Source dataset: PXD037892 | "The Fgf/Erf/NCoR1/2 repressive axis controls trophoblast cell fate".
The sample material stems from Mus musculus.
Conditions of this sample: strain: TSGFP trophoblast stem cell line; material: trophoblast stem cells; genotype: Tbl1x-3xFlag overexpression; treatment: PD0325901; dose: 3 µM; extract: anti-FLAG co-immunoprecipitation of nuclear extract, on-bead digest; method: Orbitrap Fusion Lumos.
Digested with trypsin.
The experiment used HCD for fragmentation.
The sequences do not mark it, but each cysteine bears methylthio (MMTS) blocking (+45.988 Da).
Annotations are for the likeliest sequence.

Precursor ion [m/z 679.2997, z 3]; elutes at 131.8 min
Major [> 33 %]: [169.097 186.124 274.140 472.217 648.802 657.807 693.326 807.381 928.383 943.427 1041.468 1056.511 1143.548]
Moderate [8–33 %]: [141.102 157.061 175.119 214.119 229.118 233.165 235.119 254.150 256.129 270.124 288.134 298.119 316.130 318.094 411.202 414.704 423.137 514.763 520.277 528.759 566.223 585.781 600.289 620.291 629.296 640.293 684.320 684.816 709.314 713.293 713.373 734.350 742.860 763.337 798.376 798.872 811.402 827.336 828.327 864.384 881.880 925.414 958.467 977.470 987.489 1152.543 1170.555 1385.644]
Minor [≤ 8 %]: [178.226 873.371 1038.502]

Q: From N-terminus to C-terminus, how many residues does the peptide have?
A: It has 19 residues.

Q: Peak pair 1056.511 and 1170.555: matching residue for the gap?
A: The step is 114.044; asparagine (N) has residue mass 114.043 and matches it.

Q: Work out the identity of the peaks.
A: y3+ (274.140); y4+ (423.137); b2+ (235.119); b5+ (600.289); b6+ (713.373); b7++ (414.704); b8+ (943.427); b8++ (472.217); b9+ (1056.511); b9++ (528.759); b10+ (1170.555); b10++ (585.781); b11++ (629.296); b12++ (657.807); b13+ (1385.644); b13++ (693.326); b14++ (742.860); b15++ (807.381); b16++ (881.880); y3-H2O+ (256.129); b8-H2O+ (925.414); b9-H2O+ (1038.502); b10-H2O+ (1152.543); b11-H2O++ (620.291); b12-H2O++ (648.802); b13-H2O++ (684.320); b13-NH3++ (684.816); b14-NH3++ (734.350); b15-H2O++ (798.376); b15-NH3++ (798.872); b16-NH3++ (873.371); internal-PA-CO (141.102); internal-PA (169.097); internal-DI (229.118); internal-CPA (318.094)

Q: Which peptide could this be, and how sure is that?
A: HPHDIIDDINSGAVECPAS - 0.99
Another precursor seems to contribute: EWLTNFM(ox)EDR, charge 2, m/z 678.80; its peaks: y1+ (175.119); b2+ (316.130); y4+ (566.223); y5+ (713.293); y6+ (827.336); y7+ (928.383); y8+ (1041.468)